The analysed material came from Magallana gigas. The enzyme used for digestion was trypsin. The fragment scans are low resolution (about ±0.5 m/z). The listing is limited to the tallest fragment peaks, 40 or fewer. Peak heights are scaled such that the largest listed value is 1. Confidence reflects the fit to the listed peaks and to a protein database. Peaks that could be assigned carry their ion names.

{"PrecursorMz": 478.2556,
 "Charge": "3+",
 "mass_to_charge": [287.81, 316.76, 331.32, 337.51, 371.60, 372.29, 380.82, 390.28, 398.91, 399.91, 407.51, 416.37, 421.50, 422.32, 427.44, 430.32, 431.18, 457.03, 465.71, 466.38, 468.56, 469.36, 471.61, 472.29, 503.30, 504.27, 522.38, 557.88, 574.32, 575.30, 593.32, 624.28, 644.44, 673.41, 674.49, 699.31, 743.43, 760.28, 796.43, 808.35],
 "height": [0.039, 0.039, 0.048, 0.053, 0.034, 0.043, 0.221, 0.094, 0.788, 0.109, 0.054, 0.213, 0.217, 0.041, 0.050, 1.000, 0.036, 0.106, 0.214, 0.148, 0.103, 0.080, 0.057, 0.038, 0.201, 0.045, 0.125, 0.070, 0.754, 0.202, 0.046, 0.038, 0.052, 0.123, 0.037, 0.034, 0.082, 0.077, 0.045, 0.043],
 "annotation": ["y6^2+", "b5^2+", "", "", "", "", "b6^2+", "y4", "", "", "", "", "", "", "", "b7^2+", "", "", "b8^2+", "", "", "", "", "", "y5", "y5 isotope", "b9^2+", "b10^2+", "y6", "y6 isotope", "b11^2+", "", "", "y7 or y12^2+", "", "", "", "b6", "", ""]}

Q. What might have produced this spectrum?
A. SRLDC[+57.0215]QVALAATK, firm

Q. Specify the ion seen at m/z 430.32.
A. At m/z 430.32: b7^2+, corresponding to the first 7 residues (SRLDCQV), charge 2+.

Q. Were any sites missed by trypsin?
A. The chain stayed uncut after R2, which makes 1.

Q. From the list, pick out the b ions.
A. b5, b6, b7, b8, b9, b10 and b11.

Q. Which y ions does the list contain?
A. y4, y5 and y6.